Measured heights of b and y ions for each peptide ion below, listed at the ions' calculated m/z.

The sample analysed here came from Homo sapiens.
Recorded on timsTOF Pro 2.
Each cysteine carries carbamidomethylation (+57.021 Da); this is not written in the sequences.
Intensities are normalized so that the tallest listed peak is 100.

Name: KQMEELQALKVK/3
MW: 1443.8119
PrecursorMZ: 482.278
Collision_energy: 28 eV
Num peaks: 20
246.181 34 y2
374.276 26 y3
388.201 32 b3
444.218 60 b7 2+
487.360 28 y4
517.244 33 b4
529.316 46 y9 2+
558.397 53 y5
594.836 64 y10 2+
600.326 22 b10 2+
646.286 100 b5
658.866 20 y11 2+
686.456 46 y6
759.371 66 b6
799.540 29 y7
887.429 37 b7
928.583 30 y8
958.466 29 b8
1057.625 12 y9
1071.550 23 b9

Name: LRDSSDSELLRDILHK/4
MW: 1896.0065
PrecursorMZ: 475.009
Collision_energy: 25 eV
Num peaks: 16
270.192 31 b2
385.219 4 b3
397.256 35 y3
447.780 45 y7 2+
472.251 53 b4
504.322 100 y8 2+
510.340 27 y4
559.283 38 b5
568.843 41 y9 2+
612.359 87 y10 2+
625.367 40 y5
669.872 50 y11 2+
674.310 43 b6
761.342 14 b7
781.468 42 y6
890.385 31 b8

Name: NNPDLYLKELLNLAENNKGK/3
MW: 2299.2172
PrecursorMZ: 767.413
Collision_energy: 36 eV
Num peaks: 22
441.173 33 b4
494.265 33 y9 2+
550.807 24 y10 2+
554.257 13 b5
560.315 23 y5
607.349 38 y11 2+
671.870 18 y12 2+
689.358 34 y6
760.395 43 y7
792.459 21 y14 2+
873.479 15 y8
873.991 35 y15 2+
930.533 32 y16 2+
987.522 28 y9
988.047 19 y17 2+
1036.573 100 y18 2+
1077.563 22 b19 2+
1087.542 27 b9
1093.594 14 y19 2+
1100.606 10 y10
1200.626 10 b10
1470.828 16 y13